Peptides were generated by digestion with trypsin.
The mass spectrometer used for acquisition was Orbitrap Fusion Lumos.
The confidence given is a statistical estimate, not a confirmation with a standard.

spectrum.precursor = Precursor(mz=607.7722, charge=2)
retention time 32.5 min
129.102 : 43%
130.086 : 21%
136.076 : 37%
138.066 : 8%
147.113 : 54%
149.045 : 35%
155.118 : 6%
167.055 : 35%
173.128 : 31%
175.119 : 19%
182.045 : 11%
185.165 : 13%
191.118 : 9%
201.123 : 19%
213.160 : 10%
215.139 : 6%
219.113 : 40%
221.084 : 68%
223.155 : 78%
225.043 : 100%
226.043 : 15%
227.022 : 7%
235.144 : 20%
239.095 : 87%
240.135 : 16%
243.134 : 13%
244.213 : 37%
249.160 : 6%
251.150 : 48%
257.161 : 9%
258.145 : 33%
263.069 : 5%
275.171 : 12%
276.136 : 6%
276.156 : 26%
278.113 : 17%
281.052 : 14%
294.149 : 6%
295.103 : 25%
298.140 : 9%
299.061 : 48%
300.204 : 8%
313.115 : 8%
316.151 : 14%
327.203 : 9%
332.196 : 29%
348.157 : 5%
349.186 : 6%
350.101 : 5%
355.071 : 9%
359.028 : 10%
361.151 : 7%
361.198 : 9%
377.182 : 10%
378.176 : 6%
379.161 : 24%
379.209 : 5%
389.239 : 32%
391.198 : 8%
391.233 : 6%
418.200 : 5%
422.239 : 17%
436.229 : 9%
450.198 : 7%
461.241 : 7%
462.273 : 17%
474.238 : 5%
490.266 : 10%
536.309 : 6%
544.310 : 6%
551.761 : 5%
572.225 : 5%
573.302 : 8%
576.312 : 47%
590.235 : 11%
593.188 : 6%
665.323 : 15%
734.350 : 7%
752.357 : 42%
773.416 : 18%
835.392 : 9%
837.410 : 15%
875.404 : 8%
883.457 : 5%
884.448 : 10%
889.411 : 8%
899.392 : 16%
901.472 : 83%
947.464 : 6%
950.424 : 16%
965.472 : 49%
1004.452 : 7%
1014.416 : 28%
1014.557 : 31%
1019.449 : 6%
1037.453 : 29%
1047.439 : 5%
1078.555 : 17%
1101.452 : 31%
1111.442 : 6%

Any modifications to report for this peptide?
Yes. To report: oxidation on M4.

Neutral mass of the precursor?
1213.530 Da, found by subtracting 1.00728 from the m/z and multiplying the difference by 2.

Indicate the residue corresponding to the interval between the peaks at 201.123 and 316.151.
Gap: 115.028 | Match: aspartate (D) | Residue mass: 115.027

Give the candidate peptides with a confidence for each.
LSDM(ox)SNEFQK
Conf.: 99%
Other contenders: none in contention

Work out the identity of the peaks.
  147.113 y(1) +K
  275.171 y(2) +Q
  422.239 y(3) +F
  665.323 y(5) +NE
  752.357 y(6) +S
  899.392 y(7) +M(ox)
  450.198 y(7)^2+
  1014.416 y(8) +D
  1101.452 y(9) +S
  201.123 b(2) +LS
  316.151 b(3) +D
  129.102 y(1)-H2O
  130.086 y(1)-NH3
  257.161 y(2)-H2O
  258.145 y(2)-NH3
  734.350 y(6)-H2O
  835.392 y(7)-CH4SO
  418.200 y(7)-CH4SO^2+
  950.424 y(8)-CH4SO
  1037.453 y(9)-CH4SO
  298.140 b(3)-H2O
  173.128 a(2)
Probable co-eluting peptide: HIQSLM(ox)ESVR/2 at m/z 608.31, with y(1) 175.119, b(2) 251.150, b(3) 379.209, y(7) 837.410, y(8) 965.472, y(9) 1078.555